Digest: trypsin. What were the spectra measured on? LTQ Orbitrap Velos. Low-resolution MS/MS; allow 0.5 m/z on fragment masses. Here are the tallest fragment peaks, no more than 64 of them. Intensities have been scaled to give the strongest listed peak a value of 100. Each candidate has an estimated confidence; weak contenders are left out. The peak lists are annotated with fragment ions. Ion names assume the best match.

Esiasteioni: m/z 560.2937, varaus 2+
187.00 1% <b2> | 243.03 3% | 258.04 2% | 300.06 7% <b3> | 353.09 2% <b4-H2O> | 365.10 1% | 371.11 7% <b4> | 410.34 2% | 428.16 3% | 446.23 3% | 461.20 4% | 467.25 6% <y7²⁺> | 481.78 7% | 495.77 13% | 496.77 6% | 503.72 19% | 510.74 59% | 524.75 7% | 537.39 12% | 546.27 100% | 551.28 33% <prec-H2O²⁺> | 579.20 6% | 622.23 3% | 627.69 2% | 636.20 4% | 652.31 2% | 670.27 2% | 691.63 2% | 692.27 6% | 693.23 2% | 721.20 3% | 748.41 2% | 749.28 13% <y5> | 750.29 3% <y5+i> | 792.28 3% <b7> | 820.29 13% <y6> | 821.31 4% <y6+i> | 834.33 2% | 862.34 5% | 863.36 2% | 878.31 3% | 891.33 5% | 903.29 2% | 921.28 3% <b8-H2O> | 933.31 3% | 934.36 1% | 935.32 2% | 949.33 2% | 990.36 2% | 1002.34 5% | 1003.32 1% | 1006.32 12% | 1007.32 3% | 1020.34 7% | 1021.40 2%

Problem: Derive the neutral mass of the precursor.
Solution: Taking the proton mass 1.00728 off the m/z and then multiplying by 2 gives 1118.573 Da.

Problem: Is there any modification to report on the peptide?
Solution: Yes, the peptide carries carbamidomethylation on C5, a heavy SILAC label on R6, oxidation on M8 and a heavy SILAC label on R9.

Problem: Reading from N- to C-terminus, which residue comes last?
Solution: R = arginine.

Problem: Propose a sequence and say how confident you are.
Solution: GEIAC(+57.02)R(+6.02)VM(+15.99)R(+6.02) (confidence 0.98)